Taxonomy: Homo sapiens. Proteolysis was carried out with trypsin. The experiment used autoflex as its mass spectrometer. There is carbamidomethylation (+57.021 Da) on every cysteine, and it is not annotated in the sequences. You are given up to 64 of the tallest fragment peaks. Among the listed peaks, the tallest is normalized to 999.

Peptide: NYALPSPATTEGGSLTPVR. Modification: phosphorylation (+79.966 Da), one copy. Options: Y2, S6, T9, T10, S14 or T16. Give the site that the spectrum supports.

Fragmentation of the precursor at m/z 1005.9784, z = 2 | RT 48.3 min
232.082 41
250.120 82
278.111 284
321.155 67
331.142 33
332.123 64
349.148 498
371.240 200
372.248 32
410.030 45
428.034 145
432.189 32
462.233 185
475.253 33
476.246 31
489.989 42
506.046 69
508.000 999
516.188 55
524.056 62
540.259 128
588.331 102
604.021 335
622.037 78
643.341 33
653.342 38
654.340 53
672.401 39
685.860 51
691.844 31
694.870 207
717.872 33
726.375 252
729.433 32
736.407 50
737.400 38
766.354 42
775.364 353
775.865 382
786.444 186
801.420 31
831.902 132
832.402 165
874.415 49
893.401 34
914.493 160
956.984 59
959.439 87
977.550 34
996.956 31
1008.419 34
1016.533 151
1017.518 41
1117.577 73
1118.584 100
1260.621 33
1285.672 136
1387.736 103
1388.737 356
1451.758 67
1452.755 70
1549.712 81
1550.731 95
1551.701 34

The ion evidence from y13^2 at 643.341, y11 at 1117.577 and y13 at 1285.672 matches a modified S6 and not a modification on T9. Judged by b2 at 278.111, b3 at 349.148 and y15^2 at 775.364, the fit is to S6 and not to Y2. y10 at 1016.533, y11 at 1117.577 and y13 at 1285.672 can be matched with the modification on S6, but not with it on T10. The modification sits at S6, so the peptide is NYALPS[Phospho]PATTEGGSLTPVR.

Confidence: secure, 99%
Fragment ions:
ion	m/z
b3	349.148
y15^2 13C	775.865
y15^2	775.364
b2	278.111
y15-H3PO4^2	726.375
y3	371.240
y8	786.444
b4	462.233
y16^2 13C	832.402
y10	1016.533
y13	1285.672
y16^2	831.902
y11 13C	1118.584
a2	250.120
y15	1549.712
y11	1117.577
y15-H3PO4 13C	1452.755
a3	321.155
y15-H3PO4	1451.758
b3-NH3	332.123
p-H3PO4^2	956.984
y15-H2O^2	766.354
y6	672.401
b3-H2O	331.142
y13^2	643.341
y7	729.433
p-H2O^2	996.956